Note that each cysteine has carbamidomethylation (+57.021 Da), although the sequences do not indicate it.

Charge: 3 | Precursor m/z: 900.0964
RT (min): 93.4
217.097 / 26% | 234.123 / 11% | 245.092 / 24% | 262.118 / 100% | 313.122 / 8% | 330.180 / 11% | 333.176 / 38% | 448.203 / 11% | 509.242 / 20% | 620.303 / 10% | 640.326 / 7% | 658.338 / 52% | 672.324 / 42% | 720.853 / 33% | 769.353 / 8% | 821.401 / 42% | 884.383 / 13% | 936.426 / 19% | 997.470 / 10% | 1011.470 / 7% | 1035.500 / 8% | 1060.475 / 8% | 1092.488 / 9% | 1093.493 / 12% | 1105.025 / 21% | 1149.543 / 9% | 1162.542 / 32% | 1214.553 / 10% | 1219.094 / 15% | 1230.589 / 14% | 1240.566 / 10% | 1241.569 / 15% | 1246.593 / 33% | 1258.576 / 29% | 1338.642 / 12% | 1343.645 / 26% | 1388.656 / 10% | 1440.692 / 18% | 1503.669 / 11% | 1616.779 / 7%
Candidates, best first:
1. FNIDGNNERPTPPPNVDYPLDGEK	0.99
Modifications: none
Calculated mass: 2697.2671 Da
Share of listed intensity explained: 81%
Cleavages seen: 14 of 23
Protein: Actin-related protein 10 (Actr10, Q9QZB7)
Residues: 231-254
Taxon: Mus musculus
Interpreted peaks: {"333.176": "y3", "448.203": "y4", "658.338": "y6", "821.401": "y7", "936.426": "y8", "1035.500": "y9", "1149.543": "y10", "1246.593": "y11", "1343.645": "y12", "672.324": "y12 2+", "1440.692": "y13", "720.853": "y13 2+", "1105.025": "y20 2+", "1162.542": "y21 2+", "1219.094": "y22 2+", "262.118": "b2", "1060.475": "b9", "1258.576": "b11", "640.326": "y6-H2O", "509.242": "y9-H2O 2+", "245.092": "b2-NH3", "1240.566": "b11-H2O", "234.123": "a2", "1230.589": "a11", "620.303": "internal PPPNVD", "1241.569": "b11-H2O iso1"}

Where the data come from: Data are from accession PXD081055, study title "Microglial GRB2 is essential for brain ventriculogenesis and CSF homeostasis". The analysed material came from Mus musculus. Conditions of this sample: material: whole brain; genotype: wild type (Grb2 fl/fl control). Digest: trypsin. For these measurements the instrument was Q Exactive Plus and fragmentation was done by HCD.